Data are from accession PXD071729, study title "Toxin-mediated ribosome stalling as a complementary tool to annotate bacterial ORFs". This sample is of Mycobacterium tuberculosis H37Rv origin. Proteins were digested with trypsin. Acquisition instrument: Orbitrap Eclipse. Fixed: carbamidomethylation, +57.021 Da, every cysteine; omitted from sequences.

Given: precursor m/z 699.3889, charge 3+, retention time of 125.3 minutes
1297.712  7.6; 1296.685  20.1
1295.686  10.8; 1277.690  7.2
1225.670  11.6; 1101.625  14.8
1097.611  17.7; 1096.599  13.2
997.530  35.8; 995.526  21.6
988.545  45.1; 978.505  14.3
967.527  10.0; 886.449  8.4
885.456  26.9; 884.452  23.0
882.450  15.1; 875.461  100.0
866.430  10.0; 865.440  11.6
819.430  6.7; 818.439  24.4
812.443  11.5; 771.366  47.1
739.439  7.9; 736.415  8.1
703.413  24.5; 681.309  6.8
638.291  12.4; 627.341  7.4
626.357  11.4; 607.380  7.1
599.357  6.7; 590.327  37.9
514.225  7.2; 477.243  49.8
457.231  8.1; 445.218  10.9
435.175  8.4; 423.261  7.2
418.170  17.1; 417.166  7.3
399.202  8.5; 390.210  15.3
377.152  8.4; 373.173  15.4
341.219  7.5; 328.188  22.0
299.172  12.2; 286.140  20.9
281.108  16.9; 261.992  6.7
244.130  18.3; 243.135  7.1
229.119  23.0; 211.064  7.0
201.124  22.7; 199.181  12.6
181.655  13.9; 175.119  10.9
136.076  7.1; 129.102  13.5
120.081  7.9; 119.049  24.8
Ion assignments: 175.119 = y_1+ +R | 390.210 = y_4+ +GGT | 477.243 = y_5+ +S | 590.327 = y_6+ +L | 703.413 = y_7+ +L | 818.439 = y_8+ +D | 875.461 = y_9+ +G | 988.545 = y_10+ +I | 1101.625 = y_11+ +I | 882.450 = b_11+ | 995.526 = b_12+ +I | 638.291 = b_8-NH3+ | 978.505 = b_12-NH3+ | 286.140 = internal IGD | 341.219 = internal ILGG
Suggested sequence: GGNNAGAILGGIIIGDLLSGGTR (very likely, 90%)
Mods: none; Theoretical neutral mass: 2095.1386 Da; Share of listed intensity explained: 39%; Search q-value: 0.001; Taxon: Mycobacterium tuberculosis; Precursor neutral mass: 2095.145 Da; Residues whose order the peaks leave open: G1-G11, G20-T22
Likely interfering peptide: SGVEVLDVAQVLLGSLDHDK/3 at m/z 698.71, with 244.130 = b_3+ | 373.173 = b_4+ | 399.202 = y_3+ | 514.225 = y_4+ | 771.366 = y_7+ | 884.452 = y_8+ | 997.530 = y_9+ | 1096.599 = y_10+